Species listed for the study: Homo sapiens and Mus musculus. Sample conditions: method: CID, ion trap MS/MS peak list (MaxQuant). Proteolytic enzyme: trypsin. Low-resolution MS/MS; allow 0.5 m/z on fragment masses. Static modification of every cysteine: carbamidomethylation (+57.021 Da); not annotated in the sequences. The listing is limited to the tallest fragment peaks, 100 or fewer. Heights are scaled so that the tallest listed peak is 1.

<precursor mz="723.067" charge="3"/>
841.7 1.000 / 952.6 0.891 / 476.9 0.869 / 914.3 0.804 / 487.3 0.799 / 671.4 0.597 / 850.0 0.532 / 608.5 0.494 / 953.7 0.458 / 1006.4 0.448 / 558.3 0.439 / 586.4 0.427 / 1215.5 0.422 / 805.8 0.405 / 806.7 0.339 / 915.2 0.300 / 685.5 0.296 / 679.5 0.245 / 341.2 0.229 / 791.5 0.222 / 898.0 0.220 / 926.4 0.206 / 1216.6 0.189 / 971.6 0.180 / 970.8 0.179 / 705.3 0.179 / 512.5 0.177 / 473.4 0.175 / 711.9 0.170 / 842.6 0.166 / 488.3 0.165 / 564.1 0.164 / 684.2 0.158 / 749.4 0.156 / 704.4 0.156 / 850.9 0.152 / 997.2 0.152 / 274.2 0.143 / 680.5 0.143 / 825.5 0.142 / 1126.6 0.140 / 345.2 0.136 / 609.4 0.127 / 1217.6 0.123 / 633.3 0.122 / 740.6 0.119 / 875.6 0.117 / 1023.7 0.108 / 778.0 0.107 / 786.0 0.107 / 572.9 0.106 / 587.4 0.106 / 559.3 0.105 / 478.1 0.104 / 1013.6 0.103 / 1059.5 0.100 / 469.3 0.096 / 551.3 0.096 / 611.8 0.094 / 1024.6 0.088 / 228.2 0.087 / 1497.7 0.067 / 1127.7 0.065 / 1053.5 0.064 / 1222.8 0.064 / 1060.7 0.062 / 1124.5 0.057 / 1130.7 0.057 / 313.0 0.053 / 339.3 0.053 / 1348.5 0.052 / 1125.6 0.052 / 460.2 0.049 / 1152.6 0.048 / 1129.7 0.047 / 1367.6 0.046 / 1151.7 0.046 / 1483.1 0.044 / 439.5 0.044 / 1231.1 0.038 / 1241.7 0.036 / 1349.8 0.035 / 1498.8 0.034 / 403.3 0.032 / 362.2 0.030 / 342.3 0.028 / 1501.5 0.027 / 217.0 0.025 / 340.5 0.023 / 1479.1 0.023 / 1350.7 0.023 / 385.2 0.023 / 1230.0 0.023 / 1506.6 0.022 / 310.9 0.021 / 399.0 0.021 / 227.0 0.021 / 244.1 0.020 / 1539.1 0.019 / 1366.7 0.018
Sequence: NKKLEEGGPVYSPPAQVVVR - 0.95
Modified residues: none
Monoisotopic mass: 2166.1797 Da
Intensity explained: 28%
Bonds covered: 7 of 19
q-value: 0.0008
Matched peaks:
y2: 274.2
y9²⁺: 476.9
y10²⁺: 558.3
y6: 671.4
y14-H2O²⁺: 704.4
b14²⁺: 749.4
y15²⁺: 778.0
b17²⁺: 898.0
y9: 952.6
y9 13C: 953.7
b19²⁺: 997.2
b11: 1215.5
b11 13C: 1216.6